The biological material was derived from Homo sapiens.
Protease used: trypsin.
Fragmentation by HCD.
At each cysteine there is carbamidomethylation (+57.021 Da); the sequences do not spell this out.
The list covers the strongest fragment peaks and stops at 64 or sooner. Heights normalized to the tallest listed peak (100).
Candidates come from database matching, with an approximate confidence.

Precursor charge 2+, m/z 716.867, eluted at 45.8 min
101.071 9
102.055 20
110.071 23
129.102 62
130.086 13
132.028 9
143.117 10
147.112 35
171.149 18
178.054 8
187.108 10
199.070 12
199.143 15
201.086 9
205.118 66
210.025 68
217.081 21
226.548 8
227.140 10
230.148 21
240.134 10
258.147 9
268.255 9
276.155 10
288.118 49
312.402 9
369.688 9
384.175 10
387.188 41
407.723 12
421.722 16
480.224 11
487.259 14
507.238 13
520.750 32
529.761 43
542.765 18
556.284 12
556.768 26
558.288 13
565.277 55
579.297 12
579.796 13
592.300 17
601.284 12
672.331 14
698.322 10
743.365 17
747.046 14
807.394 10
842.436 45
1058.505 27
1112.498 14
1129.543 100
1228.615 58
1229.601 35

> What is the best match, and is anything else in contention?
TKEQANAVSEAVVS - 0.99

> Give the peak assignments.
- y2, 205.118
- b2, 230.148
- b5, 558.288
- b6, 672.331
- b7, 743.365
- b8, 842.436
- b8++, 421.722
- b10, 1058.505
- b10++, 529.761
- b11, 1129.543
- b11++, 565.277
- b12, 1228.615
- y2-H2O, 187.108
- b10-H2O++, 520.750
- b11-NH3++, 556.768
- int VV-CO, 171.149
- int SE-H2O, 199.070
- int VV, 199.143
- int EA, 201.086
- int SE, 217.081
- int KE-H2O, 240.134
- int KE, 258.147
- int SEA, 288.118
- int AVSE, 387.188
- imm Q, 101.071
- imm E, 102.055

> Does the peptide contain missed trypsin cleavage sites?
After K2; 1 in total.

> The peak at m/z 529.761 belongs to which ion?
m/z 529.761 is b10++: the first 10 residues (TKEQANAVSE), charge 2+.

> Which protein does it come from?
Gamma-synuclein (SNCG, O76070), residues 59 to 72.

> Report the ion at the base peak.
The ion b11 gives the peak at m/z 1129.543; it corresponds to the first 11 residues (TKEQANAVSEA), charge 1+.